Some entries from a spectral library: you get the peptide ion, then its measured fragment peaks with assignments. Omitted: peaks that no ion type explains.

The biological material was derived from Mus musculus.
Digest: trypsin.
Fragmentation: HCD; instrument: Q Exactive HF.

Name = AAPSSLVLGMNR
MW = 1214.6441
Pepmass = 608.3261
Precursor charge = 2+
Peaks
143.081	90 [b2]
157.097	378 [PS-CO internal]
158.092	22 [y1-NH3]
167.081	149 [PS-H2O internal]
169.096	22 [AP internal]
173.129	41 [SL-CO internal]
175.118	226 [y1]
185.091	337 [PS internal]
201.122	43 [SL internal]
213.159	34 [LV internal]
254.113	381 [PSS-H2O internal]
272.123	292 [PSS internal]
289.159	74 [y2]
385.207	267 [PSSL internal]
387.221	27 [SSLV internal]
420.202	44 [y3]
436.242	25 [y8-H2O++]
460.192	34 [y4-NH3]
477.222	797 [y4]
484.274	163 [PSSLV internal]
537.291	110 [y10++]
573.281	46 [y5-NH3]
590.305	1000 [y5]
597.362	28 [PSSLVL internal]
689.372	740 [y6]
802.456	309 [y7]
889.488	561 [y8]
958.515	41 [y9-H2O]
976.519	686 [y9]
1073.576	236 [y10]
Confidence in the match: 0.99

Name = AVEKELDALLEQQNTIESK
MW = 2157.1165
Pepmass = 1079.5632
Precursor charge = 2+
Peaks
129.102	1000 [y1-H2O]
143.118	486 [a2]
147.112	329 [y1]
171.113	594 [b2]
234.145	525 [y2]
240.134	961 [EK-H2O internal]
258.144	366 [EK internal]
300.154	314 [b3]
345.176	409 [y3-H2O]
363.187	434 [y3]
371.229	110 [KEL internal]
413.241	89 [LDAL internal]
428.249	100 [b4]
476.270	123 [y4]
539.282	328 [b5-H2O]
557.292	767 [b5]
577.315	225 [y5]
642.383	90 [a6]
670.378	474 [b6]
691.358	283 [y6]
785.407	575 [b7]
819.409	218 [y7]
856.436	105 [b8]
930.451	233 [y8-NH3]
947.472	380 [y8]
969.520	331 [b9]
1058.502	87 [y9-H2O]
1076.523	624 [y9]
1082.599	116 [b10]
1189.598	853 [y10]
1211.645	115 [b11]
1302.695	409 [y11]
1339.690	101 [b12]
1373.720	418 [y12]
1488.746	546 [y13]
1601.833	387 [y14]
1730.871	380 [y15]
Confidence in the match: 0.99

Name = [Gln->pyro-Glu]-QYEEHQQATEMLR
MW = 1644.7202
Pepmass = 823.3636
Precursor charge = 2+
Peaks
136.075	173 [imm Y]
175.118	855 [y1]
247.107	183 [a2]
275.102	139 [b2]
288.203	163 [y2]
419.244	231 [y3]
557.275	334 [y9++]
642.251	357 [a5]
649.332	218 [y5]
670.244	421 [b5]
720.370	578 [y6]
798.299	284 [b6]
814.367	146 [prec-H2O++]
814.857	342 [prec-NH3++]
831.404	158 [y7-NH3]
848.428	758 [y7]
926.362	145 [b7]
959.458	299 [y8-NH3]
976.484	1000 [y8]
1113.541	238 [y9]
Confidence in the match: 0.99

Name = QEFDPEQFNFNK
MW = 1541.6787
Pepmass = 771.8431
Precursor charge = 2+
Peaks
120.081	1000 [imm F]
129.102	667 [y1-H2O]
130.086	221 [y1-NH3]
147.112	304 [y1]
230.113	198 [a2]
240.097	226 [b2-H2O]
241.081	142 [b2-NH3]
244.129	152 [y2-NH3]
258.107	205 [b2]
261.154	215 [y2]
355.158	201 [PEQ internal]
502.187	296 [b4-H2O]
512.243	102 [y8++]
522.267	119 [y4]
669.332	147 [y5]
763.336	89 [prec-NH3++]
1023.488	444 [y8]
Confidence in the match: 0.99

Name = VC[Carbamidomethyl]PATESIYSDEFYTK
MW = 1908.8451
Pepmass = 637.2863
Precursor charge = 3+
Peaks
120.081	287 [imm F]
129.102	255 [y1-H2O]
130.086	105 [y1-NH3]
136.075	1000 [imm Y]
147.112	184 [y1]
232.111	57 [a2]
248.160	161 [y2]
252.133	120 [PAT-H2O internal]
260.106	146 [b2]
270.145	118 [PAT internal]
329.124	72 [C[Carbamidomethyl]PA internal]
392.143	65 [DEF internal]
399.183	84 [PATE internal]
411.222	167 [y3]
428.195	49 [b4]
479.179	66 [SDEF internal]
486.219	90 [PATES internal]
687.334	102 [y5]
727.309	104 [b7-H2O]
745.320	67 [b7]
802.359	114 [y6]
889.386	324 [y7]
1052.448	222 [y8]
Confidence in the match: 0.99